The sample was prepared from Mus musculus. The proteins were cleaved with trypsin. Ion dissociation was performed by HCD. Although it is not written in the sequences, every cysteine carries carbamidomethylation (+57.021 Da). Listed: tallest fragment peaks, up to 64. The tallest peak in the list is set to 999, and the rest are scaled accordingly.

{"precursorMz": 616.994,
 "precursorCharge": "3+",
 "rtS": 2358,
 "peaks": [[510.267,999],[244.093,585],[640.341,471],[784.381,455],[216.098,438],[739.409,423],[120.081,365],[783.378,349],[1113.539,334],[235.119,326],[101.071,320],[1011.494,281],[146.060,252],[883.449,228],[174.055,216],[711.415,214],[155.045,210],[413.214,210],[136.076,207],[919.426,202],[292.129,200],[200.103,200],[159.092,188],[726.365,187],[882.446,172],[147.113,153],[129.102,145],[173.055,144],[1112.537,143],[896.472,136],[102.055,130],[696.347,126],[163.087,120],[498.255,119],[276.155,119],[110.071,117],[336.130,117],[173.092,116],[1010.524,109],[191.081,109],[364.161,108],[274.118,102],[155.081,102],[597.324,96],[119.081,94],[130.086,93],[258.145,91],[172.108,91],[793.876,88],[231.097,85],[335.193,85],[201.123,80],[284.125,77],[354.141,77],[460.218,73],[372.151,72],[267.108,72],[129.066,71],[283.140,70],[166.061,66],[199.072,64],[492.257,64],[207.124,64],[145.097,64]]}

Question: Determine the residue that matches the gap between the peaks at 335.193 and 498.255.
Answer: gap=163.062; residue=tyrosine (Y); residue mass=163.063

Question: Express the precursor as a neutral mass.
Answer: (m/z − 1.00728) × 3 = 1847.960 Da.

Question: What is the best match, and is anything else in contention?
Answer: RSLPEGVVDGIEVYSTK [99%]

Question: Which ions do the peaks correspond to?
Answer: 102.055 is imm(E), 129.102 is y(1)-H2O, 130.086 is y(1)-NH3, 136.076 is imm(Y), 147.113 is y(1), 284.125 is int. PEG, 335.193 is y(3), 498.255 is y(4), 597.324 is y(5), 640.341 is b(6), 711.415 is a(7), 726.365 is y(6), 739.409 is b(7), 896.472 is y(8), 1010.524 is b(10), 1011.494 is y(9)

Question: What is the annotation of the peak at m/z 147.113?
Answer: At m/z 147.113: y(1), corresponding to the last residue (K), charge 1+.

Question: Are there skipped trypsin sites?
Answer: Cleavage was missed after R1, for a total of 1.